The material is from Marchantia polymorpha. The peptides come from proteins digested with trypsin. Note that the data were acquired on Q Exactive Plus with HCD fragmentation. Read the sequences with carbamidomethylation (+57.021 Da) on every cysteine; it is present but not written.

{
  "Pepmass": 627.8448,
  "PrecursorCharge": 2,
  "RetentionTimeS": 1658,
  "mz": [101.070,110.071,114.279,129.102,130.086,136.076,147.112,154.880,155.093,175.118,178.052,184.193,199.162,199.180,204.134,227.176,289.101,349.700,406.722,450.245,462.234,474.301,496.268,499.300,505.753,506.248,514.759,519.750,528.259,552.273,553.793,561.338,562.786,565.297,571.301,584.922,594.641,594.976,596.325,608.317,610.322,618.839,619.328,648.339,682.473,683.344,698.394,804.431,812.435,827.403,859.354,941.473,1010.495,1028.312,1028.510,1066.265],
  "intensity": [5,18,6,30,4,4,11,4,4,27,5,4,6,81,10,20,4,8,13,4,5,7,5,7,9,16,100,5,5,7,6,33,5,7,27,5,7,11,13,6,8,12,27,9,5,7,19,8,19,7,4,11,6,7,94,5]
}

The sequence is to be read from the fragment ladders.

A neutral mass of 1253.675 Da follows from the precursor at m/z 627.8448 with charge 2+.

The y-ion series, read from the C-terminus, with a start of 19.018 (water plus a proton):
y1 175.118: +156.100 = R
y? 474.301: +299.183 = a mass that would fit L/I + W
y? 561.338: +87.037 = S
y? 698.394: +137.056 = H
y? 812.435: +114.041 = N
y? 941.473: +129.038 = E
y? 1028.510: +87.037 = S
From the last y ion to the whole peptide (MH+): 226.17 = a gap consistent with L/I + L/I

Together the steps give [gap 226.17]SENHS[gap 299.183]R, with each open stretch written as its mass.

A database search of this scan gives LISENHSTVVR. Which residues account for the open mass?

226.17 = LI (calculated 226.168)
299.183 = TVV (calculated 299.185)
Calculated mass 1253.673 Da; observed 1253.675 Da.

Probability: 0.99
Peak identities: 110.071 immonium H, 175.118 y(1), 199.180 a(2), 227.176 b(2), 349.700 y(6)++, 406.722 y(7)++, 462.234 y(8)-H2O++, 474.301 y(4), 505.753 y(9)-H2O++, 506.248 y(9)-NH3++, 514.759 y(9)++, 561.338 y(5), 562.786 y(10)-NH3++, 571.301 y(10)++, 618.839 precursor-H2O++, 619.328 precursor-NH3++, 698.394 y(6), 812.435 y(7), 941.473 y(8), 1010.495 y(9)-H2O, 1028.510 y(9)